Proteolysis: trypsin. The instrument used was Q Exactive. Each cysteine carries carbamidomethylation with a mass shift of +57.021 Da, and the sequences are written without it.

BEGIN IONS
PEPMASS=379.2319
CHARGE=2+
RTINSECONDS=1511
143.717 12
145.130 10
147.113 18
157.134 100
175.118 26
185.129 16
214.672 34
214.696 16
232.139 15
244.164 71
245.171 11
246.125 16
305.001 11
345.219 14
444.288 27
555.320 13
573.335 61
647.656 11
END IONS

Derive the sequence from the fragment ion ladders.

Precursor record: m/z 379.2319 | charge 2+ | neutral mass 756.449 Da.

y series, reading in from the C-terminus, initial value water plus a proton (19.018):
y1 175.118: +156.100 = R
y2 232.139: +57.021 = G
y3 345.219: +113.080 = L/I
y4 444.288: +99.069 = V
y5 573.335: +129.047 = E
Gap from the last y ion to MH+: 184.12 = a mass that would fit A + L/I

From these steps alone: <gap 184.12>EVLGR. L stands for leucine or isoleucine, which have the same mass.

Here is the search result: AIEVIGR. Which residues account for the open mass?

184.12: AI, 184.121 by calculation
Peptide mass: 756.449 Da (calculated).

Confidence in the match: strong, 95%
Ion assignments:
mz,ion
157.134,a2
573.335,y5
444.288,y4
175.118,y1
185.129,b2
232.139,y2
345.219,y3
555.320,y5-H2O